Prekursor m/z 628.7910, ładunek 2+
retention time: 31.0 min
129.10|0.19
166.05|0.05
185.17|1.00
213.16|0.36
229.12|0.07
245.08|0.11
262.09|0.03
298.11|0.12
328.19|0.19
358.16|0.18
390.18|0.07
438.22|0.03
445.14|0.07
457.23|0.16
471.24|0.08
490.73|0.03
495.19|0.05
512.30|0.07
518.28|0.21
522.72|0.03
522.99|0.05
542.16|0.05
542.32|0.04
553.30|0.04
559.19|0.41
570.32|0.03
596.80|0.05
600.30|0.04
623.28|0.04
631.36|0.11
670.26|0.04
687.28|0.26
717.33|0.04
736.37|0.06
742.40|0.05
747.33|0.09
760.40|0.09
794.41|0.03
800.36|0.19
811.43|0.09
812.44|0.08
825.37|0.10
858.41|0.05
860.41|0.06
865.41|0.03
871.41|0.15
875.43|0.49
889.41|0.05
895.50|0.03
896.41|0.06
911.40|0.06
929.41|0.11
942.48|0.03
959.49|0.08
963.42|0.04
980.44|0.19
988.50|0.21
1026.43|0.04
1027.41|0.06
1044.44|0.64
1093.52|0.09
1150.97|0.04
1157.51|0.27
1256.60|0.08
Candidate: VLDELQHYCH [99%]
Precursor error: +1.5 ppm
Cleavages seen: 5 of 9
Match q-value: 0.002
Protein's organism: Homo sapiens
Explained peaks:
| m/z | ion |
|---|---|
| 687.28 | y5 |
| 800.36 | y6 |
| 929.41 | y7 |
| 1044.44 | y8 |
| 522.72 | y8++ |
| 1157.51 | y9 |
| 213.16 | b2 |
| 328.19 | b3 |
| 457.23 | b4 |
| 570.32 | b5 |
| 670.26 | y5-NH3 |
| 911.40 | y7-H2O |
| 1026.43 | y8-H2O |
| 1027.41 | y8-NH3 |
| 185.17 | a2 |
| 229.12 | internal-LD |
| 245.08 | internal-DE |
| 358.16 | internal-LDE |

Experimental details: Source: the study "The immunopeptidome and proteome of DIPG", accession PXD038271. The sample material stems from Homo sapiens. The sample: strain: SU-DIPG35; material: cultured cells; health: diffuse intrinsic pontine glioma; medium: tumor stem medium; extract: HLA-A2 peptide pull-down (BB7.2); method: Q Exactive Plus, nanoLC-MS/MS DDA. Which protease was used? None; the peptides were measured undigested.